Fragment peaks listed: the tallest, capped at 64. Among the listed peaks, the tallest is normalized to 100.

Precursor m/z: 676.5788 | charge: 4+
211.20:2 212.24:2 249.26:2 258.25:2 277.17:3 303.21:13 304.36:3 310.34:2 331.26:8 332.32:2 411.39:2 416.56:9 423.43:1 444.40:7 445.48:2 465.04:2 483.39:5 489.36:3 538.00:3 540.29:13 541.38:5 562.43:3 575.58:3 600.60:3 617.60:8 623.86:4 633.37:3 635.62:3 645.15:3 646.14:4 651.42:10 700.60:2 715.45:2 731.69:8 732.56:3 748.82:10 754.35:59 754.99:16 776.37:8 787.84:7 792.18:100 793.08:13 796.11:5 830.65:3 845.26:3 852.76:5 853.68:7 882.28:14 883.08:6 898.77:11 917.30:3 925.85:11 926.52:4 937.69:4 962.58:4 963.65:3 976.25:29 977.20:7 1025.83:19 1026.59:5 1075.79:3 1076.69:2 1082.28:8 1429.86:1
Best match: (cam)-C(cam)ILPLVTSGDEEEEKDYKGPNPR
Confidence: medium
Marked peaks: a2 303.21 | b2 331.26 | y7++ 416.56 | b3 444.40 | b3 isotope 445.48 | y4 483.39 | y9++ 538.00 | y5 540.29 | y16+++ 617.60 | y6-NH3 or y17+++ 651.42 | y12++ 731.69 | y20+++ 754.35 | y21+++ 792.18 | y13++ 796.11 | y14++ 853.68 | y15++ 882.28 | y16++ 925.85 | y17++ 976.25 | y18++ 1025.83 | y19++ 1082.28

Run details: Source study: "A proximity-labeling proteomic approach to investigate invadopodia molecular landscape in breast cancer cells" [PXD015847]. The material is from Homo sapiens. Peptides were produced with trypsin as the protease. Mass spectrometer: LTQ Orbitrap Velos. Fragment masses are of low resolution, good to about 0.5 m/z.